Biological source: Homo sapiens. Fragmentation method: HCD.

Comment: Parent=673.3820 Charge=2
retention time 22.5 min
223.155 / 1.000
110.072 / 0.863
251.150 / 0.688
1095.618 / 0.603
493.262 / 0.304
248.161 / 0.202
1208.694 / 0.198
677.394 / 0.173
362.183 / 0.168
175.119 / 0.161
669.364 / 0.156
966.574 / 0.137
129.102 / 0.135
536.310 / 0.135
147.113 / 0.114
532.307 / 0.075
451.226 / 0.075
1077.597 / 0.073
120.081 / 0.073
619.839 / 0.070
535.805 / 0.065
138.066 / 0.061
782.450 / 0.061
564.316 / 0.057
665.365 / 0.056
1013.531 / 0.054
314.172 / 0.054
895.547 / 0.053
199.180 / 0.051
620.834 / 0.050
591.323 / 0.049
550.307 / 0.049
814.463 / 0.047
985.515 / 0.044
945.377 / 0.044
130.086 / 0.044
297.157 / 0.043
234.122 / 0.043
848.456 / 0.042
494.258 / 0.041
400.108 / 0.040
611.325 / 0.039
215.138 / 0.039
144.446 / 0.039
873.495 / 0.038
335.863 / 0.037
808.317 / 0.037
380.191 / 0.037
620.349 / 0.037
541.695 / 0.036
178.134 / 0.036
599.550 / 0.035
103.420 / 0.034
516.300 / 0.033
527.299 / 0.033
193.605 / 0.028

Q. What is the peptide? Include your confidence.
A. {"HIEALLHGNITK": "99%"}

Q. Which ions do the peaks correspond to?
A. 110.072 = Imm-H, 129.102 = y1-H2O, 130.086 = y1-NH3, 147.113 = y1, 215.138 = int IT, 223.155 = a2, 248.161 = y2, 251.150 = b2, 314.172 = int IEA, 362.183 = b3-H2O, 380.191 = b3, 451.226 = b4, 493.262 = b9²⁺, 532.307 = y5, 564.316 = b5, 591.323 = b11-H2O²⁺, 669.364 = y6, 677.394 = b6, 782.450 = y7, 814.463 = b7, 895.547 = y8, 966.574 = y9, 985.515 = b9, 1077.597 = y10-H2O, 1095.618 = y10, 1208.694 = y11

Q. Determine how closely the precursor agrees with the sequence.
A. -1.4 ppm, based on a calculated m/z of 673.3830.

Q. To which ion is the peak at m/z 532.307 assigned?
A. The signal at m/z 532.307 corresponds to y5, namely the last 5 residues (GNITK), charge 1+.